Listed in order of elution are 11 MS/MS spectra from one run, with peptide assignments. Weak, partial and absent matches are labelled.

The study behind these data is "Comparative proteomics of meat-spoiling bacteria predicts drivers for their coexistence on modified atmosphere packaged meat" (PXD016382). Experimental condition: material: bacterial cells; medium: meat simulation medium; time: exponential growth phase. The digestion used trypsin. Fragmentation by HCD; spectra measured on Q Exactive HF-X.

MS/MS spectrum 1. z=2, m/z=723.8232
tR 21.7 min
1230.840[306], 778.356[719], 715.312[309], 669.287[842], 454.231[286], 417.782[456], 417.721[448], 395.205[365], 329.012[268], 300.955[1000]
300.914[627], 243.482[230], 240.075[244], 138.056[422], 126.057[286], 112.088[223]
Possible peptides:
  MRHEDPNGDYGR (prob. 60%)
Fragment annotation:
- y(3) +YGR, 395.205
- y(7), 778.356
- b(5), 669.287
- p-NH3++, 715.312
- R-NH3 immonium, 112.088

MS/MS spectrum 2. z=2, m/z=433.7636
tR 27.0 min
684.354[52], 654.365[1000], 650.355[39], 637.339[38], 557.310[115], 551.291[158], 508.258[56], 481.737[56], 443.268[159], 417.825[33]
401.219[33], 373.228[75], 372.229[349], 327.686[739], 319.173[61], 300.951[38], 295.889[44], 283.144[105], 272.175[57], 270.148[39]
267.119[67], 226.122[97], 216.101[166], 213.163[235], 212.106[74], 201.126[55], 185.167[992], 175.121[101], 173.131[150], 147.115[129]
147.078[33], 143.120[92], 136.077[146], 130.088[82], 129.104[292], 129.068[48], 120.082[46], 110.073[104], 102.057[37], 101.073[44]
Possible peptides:
  VIPNAPQK (prob. 99%)
Fragment annotation:
- y(1) +K, 147.115
- y(3) +PQ, 372.229
- y(4) +A, 443.268
- y(5) +N, 557.310
- y(6) +P, 654.365
- y(6)++, 327.686
- b(2) +VI, 213.163
- y(1)-H2O, 129.104
- y(1)-NH3, 130.088
- y(6)-NH3, 637.339
- y(6)-NH3++, 319.173
- a(2), 185.167
- int PN, 212.106
- int PQ, 226.122
- int PNA, 283.144
- int PNAPQ, 508.258
- Q immonium, 101.073

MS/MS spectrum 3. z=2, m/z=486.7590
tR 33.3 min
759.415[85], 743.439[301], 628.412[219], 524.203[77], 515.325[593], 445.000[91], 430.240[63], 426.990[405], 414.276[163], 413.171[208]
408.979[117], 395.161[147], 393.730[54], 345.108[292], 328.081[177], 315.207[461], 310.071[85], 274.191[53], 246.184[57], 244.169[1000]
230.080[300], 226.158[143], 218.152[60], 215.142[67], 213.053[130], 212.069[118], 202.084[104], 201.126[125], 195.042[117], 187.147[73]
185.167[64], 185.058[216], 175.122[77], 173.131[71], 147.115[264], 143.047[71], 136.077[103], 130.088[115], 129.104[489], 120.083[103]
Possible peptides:
  DNDLTVAPK (prob. 99%)
Fragment annotation:
- y(1) +K, 147.115
- y(2) +P, 244.169
- y(3) +A, 315.207
- y(4) +V, 414.276
- y(5) +T, 515.325
- y(6) +L, 628.412
- y(7) +D, 743.439
- b(2) +DN, 230.080
- b(3) +D, 345.108
- y(1)-H2O, 129.104
- y(1)-NH3, 130.088
- y(2)-H2O, 226.158
- b(2)-H2O, 212.069
- b(2)-NH3, 213.053
- b(3)-NH3, 328.081
- a(2), 202.084
- int TV-CO, 173.131
- int LT-CO, 187.147
- int TV, 201.126
- int LT, 215.142

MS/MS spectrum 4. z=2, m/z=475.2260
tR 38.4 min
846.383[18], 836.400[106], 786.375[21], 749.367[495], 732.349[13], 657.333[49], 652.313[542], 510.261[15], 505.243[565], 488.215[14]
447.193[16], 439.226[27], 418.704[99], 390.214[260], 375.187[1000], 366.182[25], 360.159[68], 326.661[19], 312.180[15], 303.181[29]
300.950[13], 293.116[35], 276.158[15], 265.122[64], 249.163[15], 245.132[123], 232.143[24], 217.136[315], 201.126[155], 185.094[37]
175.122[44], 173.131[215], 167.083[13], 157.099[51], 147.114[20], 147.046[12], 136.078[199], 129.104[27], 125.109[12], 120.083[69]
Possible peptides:
  YEFAYEK (prob. 90%)
Fragment annotation:
- y(1) +K, 147.114
- y(2) +E, 276.158
- y(3) +Y, 439.226
- y(4) +A, 510.261
- y(5) +F, 657.333
- y(6) +E, 786.375
- b(2) +YE, 293.116
- y(1)-H2O, 129.104
- a(2), 265.122
- F immonium, 120.083
- Y immonium, 136.078
Likely interfering peptide: ISPFDSAGR [z=2] - y(1) 175.122, b(2) 201.126, y(2) 232.143, y(3) 303.181, y(4) 390.214, y(5) 505.243, y(6) 652.313, y(7) 749.367, y(8) 836.400

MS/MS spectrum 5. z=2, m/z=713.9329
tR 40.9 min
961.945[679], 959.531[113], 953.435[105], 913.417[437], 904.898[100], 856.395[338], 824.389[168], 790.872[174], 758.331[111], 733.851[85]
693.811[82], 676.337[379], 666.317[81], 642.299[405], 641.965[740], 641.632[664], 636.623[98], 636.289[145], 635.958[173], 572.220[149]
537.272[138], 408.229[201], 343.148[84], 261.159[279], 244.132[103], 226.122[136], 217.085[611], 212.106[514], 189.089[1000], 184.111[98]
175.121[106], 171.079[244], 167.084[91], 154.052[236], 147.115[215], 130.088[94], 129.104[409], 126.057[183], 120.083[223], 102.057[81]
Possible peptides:
  VLVRPSGTESLIR (prob. 60%)
Fragment annotation:
- y(1) +R, 175.121
- y(9), 959.531
- E immonium, 102.057

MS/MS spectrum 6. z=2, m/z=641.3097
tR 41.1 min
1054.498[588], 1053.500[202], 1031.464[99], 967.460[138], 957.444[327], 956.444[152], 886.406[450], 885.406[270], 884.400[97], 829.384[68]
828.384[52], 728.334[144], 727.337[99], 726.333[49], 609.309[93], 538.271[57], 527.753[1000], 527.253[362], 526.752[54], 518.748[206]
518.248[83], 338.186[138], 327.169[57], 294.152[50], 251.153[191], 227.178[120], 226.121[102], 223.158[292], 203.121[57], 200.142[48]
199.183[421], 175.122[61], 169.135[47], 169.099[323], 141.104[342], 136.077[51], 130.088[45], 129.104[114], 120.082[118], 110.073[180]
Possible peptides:
  HIFDQAFEM(ox)K (prob. 60%)
Fragment annotation:
- y(2) +M(ox)K, 294.152
- y(8), 1031.464
- b(2) +HI, 251.153
- y(1)-H2O, 129.104
- y(1)-NH3, 130.088
- a(2), 223.158
- H immonium, 110.073
- F immonium, 120.082

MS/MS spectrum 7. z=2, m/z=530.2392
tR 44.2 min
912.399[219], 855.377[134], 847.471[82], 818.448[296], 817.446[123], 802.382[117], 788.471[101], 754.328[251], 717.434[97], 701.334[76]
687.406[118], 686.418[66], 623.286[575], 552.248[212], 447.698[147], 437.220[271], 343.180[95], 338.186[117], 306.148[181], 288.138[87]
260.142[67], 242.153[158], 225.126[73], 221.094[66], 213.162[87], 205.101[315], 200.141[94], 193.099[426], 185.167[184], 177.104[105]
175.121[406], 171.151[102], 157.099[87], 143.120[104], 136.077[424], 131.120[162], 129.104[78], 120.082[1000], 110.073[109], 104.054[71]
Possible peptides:
  FGTMADFDR (prob. 99%)
Fragment annotation:
- y(1) +R, 175.121
- y(3) +FD, 437.220
- y(4) +D, 552.248
- y(5) +A, 623.286
- y(6) +M, 754.328
- y(7) +T, 855.377
- y(8) +G, 912.399
- b(2) +FG, 205.101
- b(3) +T, 306.148
- y(8)-H2O++, 447.698
- b(3)-H2O, 288.138
- a(2), 177.104
- M immonium, 104.054
- F immonium, 120.082

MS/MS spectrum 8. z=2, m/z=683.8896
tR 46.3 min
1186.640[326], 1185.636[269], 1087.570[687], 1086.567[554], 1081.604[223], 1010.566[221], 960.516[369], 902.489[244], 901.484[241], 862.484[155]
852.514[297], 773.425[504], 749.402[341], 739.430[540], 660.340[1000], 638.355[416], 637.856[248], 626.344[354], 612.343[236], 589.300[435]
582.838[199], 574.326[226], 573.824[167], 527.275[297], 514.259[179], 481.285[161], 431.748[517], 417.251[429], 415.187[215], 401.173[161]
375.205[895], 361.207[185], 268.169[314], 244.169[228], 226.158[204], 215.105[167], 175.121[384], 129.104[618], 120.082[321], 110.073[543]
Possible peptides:
  VDADLIIVGAHSR at M+1 (prob. 90%)
Fragment annotation:
- y(1) +R, 175.121
- y(5), 527.275
- y(6) +V, 626.344
- y(7) +I, 739.430
- y(8) +I, 852.514
- b(2) +VD, 215.105
- b(4) +AD, 401.173
- b(5) +L, 514.259
- int DADL, 415.187
- H immonium, 110.073
Likely interfering peptide: KPDLSAHLVGQQIAGDLER [z=3] - b(2) 226.158, y(3) 417.251, y(5) 589.300, b(6) 612.343, y(6) 660.340, b(7) 749.402, y(7) 773.425, b(8) 862.484, y(8) 901.484, y(10) 1086.567, y(11) 1185.636

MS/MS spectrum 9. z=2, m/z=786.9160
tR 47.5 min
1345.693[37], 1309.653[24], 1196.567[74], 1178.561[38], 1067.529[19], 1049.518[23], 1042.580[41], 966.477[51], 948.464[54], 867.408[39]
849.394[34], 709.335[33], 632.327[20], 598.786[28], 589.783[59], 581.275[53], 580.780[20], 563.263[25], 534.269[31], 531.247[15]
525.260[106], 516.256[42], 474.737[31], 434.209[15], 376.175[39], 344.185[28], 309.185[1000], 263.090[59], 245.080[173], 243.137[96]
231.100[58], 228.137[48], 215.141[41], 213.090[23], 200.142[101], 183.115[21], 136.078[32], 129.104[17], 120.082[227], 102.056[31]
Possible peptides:
  NISDTPLSLHFSNK (prob. 60%)
Fragment annotation:
- y(5), 632.327
- y(9), 1042.580
- y(12) +SDT, 1345.693
- b(2) +NI, 228.137
- b(5) +SDT, 531.247
- y(1)-H2O, 129.104
- a(2), 200.142
- F immonium, 120.082
Likely interfering peptide: EGGHTVGAGTVTEIED [z=2] - y(2) 263.090, y(3) 376.175, b(6) 581.275, b(8) 709.335, b(10) 867.408, b(11) 966.477, b(12) 1067.529, b(13) 1196.567, b(14) 1309.653

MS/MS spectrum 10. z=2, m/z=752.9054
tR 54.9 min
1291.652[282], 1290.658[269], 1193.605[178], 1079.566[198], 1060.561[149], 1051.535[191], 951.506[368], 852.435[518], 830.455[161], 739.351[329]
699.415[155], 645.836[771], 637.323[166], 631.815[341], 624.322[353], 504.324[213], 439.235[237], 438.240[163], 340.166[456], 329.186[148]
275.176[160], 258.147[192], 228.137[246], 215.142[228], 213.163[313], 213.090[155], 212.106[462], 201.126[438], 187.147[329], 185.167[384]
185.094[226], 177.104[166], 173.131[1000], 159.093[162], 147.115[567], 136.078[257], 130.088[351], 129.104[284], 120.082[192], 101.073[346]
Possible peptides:
  LTPNQVLDWYQK (prob. 99%)
Fragment annotation:
- y(1) +K, 147.115
- y(2) +Q, 275.176
- y(3) +Y, 438.240
- y(4) +W, 624.322
- y(5) +D, 739.351
- y(6) +L, 852.435
- y(7) +V, 951.506
- y(8) +Q, 1079.566
- y(9) +N, 1193.605
- y(10) +P, 1290.658
- y(10)++, 645.836
- b(2) +LT, 215.142
- y(1)-H2O, 129.104
- y(1)-NH3, 130.088
- y(2)-NH3, 258.147
- y(10)-NH3++, 637.323
- a(2), 187.147
- int VL-CO, 185.167
- int PN, 212.106
- int VL, 213.163
- int QV, 228.137
- int PNQ, 340.166
- int PNQV, 439.235
- Q immonium, 101.073
- Y immonium, 136.078
- W immonium, 159.093
- y(10) iso1, 1291.652

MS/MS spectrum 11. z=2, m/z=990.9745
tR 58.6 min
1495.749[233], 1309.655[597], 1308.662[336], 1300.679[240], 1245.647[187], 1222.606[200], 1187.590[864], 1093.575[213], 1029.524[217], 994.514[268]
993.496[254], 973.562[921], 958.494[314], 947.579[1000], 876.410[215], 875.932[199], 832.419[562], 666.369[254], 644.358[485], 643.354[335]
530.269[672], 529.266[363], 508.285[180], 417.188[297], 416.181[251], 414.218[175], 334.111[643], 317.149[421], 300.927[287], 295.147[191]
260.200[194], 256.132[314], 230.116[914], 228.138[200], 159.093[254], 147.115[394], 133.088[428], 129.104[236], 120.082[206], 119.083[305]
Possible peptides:
  ADM(ox)LSM(ox)IGTAYEFGAMLK (prob. 90%)
Fragment annotation:
- y(1) +K, 147.115
- y(2) +L, 260.200
- y(6), 666.369
- y(9) +AYE, 1029.524
- y(11) +GT, 1187.590
- y(12) +I, 1300.679
- b(3) +ADM(ox), 334.111
- y(1)-H2O, 129.104
- int GTA, 230.116
- F immonium, 120.082